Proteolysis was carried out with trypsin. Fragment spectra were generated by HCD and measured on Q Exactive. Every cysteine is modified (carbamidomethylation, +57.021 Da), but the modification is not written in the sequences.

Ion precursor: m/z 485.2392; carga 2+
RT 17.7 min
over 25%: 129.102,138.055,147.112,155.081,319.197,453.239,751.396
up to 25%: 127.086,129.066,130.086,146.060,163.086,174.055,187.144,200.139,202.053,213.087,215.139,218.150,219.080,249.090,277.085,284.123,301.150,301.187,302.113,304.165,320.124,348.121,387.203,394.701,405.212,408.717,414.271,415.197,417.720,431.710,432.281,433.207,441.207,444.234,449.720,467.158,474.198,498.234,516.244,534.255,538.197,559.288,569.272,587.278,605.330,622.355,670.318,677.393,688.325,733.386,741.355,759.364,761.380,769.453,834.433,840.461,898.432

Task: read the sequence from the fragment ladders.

In neutral form, the 2+ precursor at m/z 485.2392 has a mass of 968.464 Da.

y series, reading in from the C-terminus, initial value water plus a proton (19.018):
y1 147.112: +128.094 = K
y2 218.150: +71.038 = A
y3 319.197: +101.047 = T
y4 432.281: +113.084 = L/I
y5 622.355: +190.074 = W(+3.99)
y6 751.396: +129.041 = E
y7 898.432: +147.036 = M(+15.99)
End of the y ladder to MH+: 71.04 = A

b ladder, read from the N-terminal end, beginning with a proton (1.007):
b2 219.080: +218.073 = a gap consistent with A + M(+15.99), or M + S
b3 348.121: +129.041 = E
b4 538.197: +190.076 = W(+3.99)

Peptide match AM[Oxidation]EW[Trp->Kynurenin]ITAK; calc. mass 968.464 Da. The ladders do not distinguish L from I.

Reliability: 90%
Peaks accounted for:
- 751.40: y6+
- 319.20: y3+
- 453.24: precursor-CH4SO++
- 147.11: y1+
- 129.10: y1-H2O+
- 155.08: b2-CH4SO+
- 219.08: b2+
- 218.15: y2+
- 432.28: y4+
- 622.36: y5+
- 130.09: y1-NH3+
- 417.72: y7-CH4SO++
- 733.39: y6-H2O+
- 605.33: y5-NH3+
- 320.12: a3+
- 284.12: b3-CH4SO+
- 587.28: b5-CH4SO+
- 433.21: int(EW[Trp->Kynurenin]I)
- 348.12: b3+
- 834.43: y7-CH4SO+
- 474.20: b4-CH4SO+
- 277.09: int(M[Oxidation]E)
- 449.72: y7++
- 200.14: y2-H2O+
- 898.43: y7+
- 467.16: int(M[Oxidation]EW[Trp->Kynurenin])
- 441.21: y7-NH3++
- 415.20: int(EW[Trp->Kynurenin]I-H2O)
- 534.26: int(EW[Trp->Kynurenin]IT)
- 538.20: b4+
- 688.33: b6-CH4SO+
- 249.09: int(M[Oxidation]E-CO)
- 759.36: b7-CH4SO+
- 405.21: int(W[Trp->Kynurenin]IT)
- 301.19: y3-H2O+
- 387.20: int(W[Trp->Kynurenin]IT-H2O)
- 304.17: int(W[Trp->Kynurenin]I)
- 414.27: y4-H2O+
- 187.14: int(IT-CO)
- 215.14: int(IT)